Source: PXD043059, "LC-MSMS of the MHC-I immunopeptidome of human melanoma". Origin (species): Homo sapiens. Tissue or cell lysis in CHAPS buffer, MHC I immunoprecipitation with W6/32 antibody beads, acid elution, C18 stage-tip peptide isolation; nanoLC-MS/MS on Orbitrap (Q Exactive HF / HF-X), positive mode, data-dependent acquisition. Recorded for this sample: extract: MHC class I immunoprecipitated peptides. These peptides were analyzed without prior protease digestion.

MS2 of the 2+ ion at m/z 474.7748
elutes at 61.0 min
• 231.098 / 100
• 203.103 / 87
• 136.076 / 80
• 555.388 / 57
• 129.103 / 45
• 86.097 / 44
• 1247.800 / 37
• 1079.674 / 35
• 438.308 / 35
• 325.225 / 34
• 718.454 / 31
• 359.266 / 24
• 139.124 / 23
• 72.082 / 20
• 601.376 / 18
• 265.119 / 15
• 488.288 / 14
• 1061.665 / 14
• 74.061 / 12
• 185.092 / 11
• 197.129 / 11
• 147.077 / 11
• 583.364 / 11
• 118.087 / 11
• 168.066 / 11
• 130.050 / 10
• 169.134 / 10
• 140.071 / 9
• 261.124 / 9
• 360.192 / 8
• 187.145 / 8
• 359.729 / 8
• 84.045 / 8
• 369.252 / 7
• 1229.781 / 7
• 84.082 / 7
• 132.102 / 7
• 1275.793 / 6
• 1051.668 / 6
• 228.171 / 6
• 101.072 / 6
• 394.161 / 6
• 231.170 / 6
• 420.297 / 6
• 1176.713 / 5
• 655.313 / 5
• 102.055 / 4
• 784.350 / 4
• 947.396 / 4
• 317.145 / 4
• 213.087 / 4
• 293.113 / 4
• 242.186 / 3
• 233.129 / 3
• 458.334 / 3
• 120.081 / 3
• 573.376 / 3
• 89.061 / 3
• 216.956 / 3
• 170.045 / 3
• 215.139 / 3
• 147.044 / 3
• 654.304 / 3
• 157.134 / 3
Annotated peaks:
118.087 y1
231.170 y2
359.266 y3
458.334 y4
555.388 y5
718.454 y6
359.729 y6^2
231.098 b2
394.161 b3
213.087 b2-18
74.061 a1
203.103 a2
169.134 internal PV-28
197.129 internal PV
228.171 internal VK
233.129 internal YP-28
242.186 internal KI
261.124 internal YP
265.119 internal EY-28
293.113 internal EY
325.225 internal PVK
360.192 internal YPV
438.308 internal PVKI
488.288 internal YPVK
72.082 immonium V
84.045 immonium E-18
84.082 immonium K-17
86.097 immonium L/I
102.055 immonium E
136.076 immonium Y
Best candidate: TEYPVKIV
Probability correct: 99%
Could also be: none close
Mods: none; Error: +2.4 ppm; Explained intensity: 66%; Bond coverage: 6 of 7; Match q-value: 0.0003; Organism: Homo sapiens